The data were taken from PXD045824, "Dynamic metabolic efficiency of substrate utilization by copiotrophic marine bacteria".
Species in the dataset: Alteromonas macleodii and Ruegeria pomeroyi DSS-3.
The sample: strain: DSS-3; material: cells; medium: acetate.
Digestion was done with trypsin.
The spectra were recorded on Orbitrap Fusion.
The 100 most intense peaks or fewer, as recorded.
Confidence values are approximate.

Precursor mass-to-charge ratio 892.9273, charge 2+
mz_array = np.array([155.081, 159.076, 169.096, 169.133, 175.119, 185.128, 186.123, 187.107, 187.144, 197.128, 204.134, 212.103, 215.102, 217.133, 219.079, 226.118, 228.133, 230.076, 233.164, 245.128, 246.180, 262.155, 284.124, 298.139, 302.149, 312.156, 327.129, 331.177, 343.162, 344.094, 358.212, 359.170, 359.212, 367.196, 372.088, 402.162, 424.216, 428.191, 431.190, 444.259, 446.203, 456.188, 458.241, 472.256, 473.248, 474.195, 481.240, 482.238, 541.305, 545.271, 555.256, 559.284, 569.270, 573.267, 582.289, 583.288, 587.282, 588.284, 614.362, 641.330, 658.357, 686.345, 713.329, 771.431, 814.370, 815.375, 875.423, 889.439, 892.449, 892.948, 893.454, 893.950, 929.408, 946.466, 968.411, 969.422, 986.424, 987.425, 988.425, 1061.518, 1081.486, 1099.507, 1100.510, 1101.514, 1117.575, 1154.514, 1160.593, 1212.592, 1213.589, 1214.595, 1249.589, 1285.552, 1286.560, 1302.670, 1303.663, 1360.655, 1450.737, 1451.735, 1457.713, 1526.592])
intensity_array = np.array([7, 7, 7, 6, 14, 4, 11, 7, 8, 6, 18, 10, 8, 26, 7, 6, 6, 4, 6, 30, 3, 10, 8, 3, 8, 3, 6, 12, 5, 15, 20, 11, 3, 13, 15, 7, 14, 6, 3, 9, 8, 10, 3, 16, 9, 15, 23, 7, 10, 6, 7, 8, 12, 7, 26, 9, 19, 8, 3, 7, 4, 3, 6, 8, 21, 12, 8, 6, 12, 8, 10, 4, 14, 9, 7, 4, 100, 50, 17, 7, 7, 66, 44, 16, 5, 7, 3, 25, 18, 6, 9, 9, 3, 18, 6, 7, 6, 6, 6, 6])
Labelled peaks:
204.134 → y2
367.196 → y3
424.216 → y4
481.240 → y5
582.289 → y6
713.329 → y7
814.370 → y8
929.408 → y9
986.424 → y10
1099.507 → y11
1212.592 → y12
215.102 → b2
573.267 → b6
686.345 → b7
186.123 → y2-H2O
968.411 → y10-H2O
1081.486 → y11-H2O
555.256 → b6-H2O
187.107 → a2
545.271 → a6
658.357 → a7
212.103 → int GGP
230.076 → int DGG
302.149 → int GPF
327.129 → int DGGP
358.212 → int PFL
359.170 → int GGPF
359.212 → int PFL isotope
482.238 → y5 isotope
583.288 → y6 isotope
815.375 → y8 isotope
969.422 → y10-H2O isotope
987.425 → y10 isotope
988.425 → y10 2nd isotope
1100.510 → y11 isotope
1101.514 → y11 2nd isotope
1213.589 → y12 isotope
1214.595 → y12 2nd isotope
Putative peptide: VDGGPFLIGDTMTGGYGK
P(correct): 99%
PTMs: none
Calculated mass: 1783.8451 Da
Precursor error: -2.8 ppm
Intensity explained: 55%
Backbone bonds with an ion: 12 of 17
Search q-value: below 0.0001
Source protein: Branched-chain amino acid ABC transporter, ATP-binding protein (SPO1937, Q5LS33)
Location: 39-56
Organism: Ruegeria pomeroyi
Observed mass: 1783.840 Da